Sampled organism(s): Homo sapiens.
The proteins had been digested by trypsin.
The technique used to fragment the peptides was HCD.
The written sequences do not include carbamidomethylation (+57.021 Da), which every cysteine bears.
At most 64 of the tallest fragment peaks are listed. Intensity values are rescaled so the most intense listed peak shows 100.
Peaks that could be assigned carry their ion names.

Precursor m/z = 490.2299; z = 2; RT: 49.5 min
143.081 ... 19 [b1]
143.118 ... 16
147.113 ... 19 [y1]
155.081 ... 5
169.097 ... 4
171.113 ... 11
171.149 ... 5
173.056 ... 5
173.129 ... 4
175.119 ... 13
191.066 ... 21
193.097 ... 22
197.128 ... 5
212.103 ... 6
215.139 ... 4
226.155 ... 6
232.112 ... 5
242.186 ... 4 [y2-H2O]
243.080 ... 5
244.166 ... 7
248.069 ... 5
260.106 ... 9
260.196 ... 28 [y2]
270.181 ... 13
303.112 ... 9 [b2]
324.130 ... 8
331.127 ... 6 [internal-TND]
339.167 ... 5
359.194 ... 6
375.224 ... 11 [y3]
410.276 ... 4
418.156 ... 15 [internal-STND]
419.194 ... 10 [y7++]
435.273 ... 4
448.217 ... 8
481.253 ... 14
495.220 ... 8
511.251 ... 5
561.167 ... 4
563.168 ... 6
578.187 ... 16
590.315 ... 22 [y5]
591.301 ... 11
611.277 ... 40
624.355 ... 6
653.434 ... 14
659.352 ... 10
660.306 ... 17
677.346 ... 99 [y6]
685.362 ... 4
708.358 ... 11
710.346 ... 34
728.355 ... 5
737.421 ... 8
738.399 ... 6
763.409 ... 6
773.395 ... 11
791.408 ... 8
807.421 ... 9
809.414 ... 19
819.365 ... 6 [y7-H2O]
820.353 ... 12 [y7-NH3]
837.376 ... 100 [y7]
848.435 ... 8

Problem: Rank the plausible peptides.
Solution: [+43.0058]-VCSTNDLK
Est. probability: 99%
Alternatives: none

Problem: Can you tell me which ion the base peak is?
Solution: The ion y7 gives the peak at m/z 837.376; it corresponds to the last 7 residues (CSTNDLK), charge 1+.

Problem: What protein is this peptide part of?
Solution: Poly [ADP-ribose] polymerase 1 (PARP1, P09874), residues 255 to 262.